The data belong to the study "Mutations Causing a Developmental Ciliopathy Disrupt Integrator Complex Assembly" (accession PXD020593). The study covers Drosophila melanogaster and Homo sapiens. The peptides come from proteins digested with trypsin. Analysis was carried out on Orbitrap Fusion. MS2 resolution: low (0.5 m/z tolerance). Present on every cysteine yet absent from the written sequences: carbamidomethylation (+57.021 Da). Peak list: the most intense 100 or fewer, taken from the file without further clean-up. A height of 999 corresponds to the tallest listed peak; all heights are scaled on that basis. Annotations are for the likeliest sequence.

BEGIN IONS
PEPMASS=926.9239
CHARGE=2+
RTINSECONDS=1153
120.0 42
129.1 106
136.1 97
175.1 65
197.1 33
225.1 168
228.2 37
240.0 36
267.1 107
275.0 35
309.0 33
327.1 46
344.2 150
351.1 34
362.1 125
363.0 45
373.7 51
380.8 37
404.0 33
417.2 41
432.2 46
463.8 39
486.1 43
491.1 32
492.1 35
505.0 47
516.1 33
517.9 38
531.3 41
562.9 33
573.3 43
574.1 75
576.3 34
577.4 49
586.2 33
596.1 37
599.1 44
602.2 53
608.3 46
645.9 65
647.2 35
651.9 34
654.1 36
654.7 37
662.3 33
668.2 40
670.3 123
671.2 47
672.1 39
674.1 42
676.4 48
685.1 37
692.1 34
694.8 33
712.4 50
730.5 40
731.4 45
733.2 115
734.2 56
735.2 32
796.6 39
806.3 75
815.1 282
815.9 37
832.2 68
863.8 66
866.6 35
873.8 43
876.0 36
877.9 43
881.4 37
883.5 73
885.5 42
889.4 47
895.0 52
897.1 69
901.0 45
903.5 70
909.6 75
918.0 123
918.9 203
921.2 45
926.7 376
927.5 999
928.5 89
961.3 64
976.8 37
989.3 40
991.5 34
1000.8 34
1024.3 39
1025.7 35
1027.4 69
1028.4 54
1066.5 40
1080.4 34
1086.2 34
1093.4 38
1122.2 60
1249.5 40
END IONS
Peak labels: 175.1 (y1 +R) | 417.2 (y3 +LE) | 531.3 (y4 +N) | 602.2 (y5 +A) | 733.2 (y6 +M) | 832.2 (y7 +V) | 961.3 (y8 +E) | 815.1 (y13 2+) | 883.5 (y14 2+ +H) | 225.1 (b2 +SH) | 362.1 (b3 +H) | 491.1 (b4 +E) | 344.2 (b3-H2O) | 197.1 (a2) | 918.0 (precursor-H2O 2+) | 918.9 (precursor-NH3 2+) | 734.2 (y6 M+1)
Candidate: SHHENTWEVMANLER - 0.99
PTMs: none; Formula: C78H117N25O26S; Calculated mass: 1851.8322 Da; Precursor mass error: +0.5 ppm; Matched intensity: 25%; Cleavages seen: 11 of 14; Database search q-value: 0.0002; Protein match: SD06626p (Chro, Q8T9D1); Protein positions: 248-262; Protein's organism: Drosophila melanogaster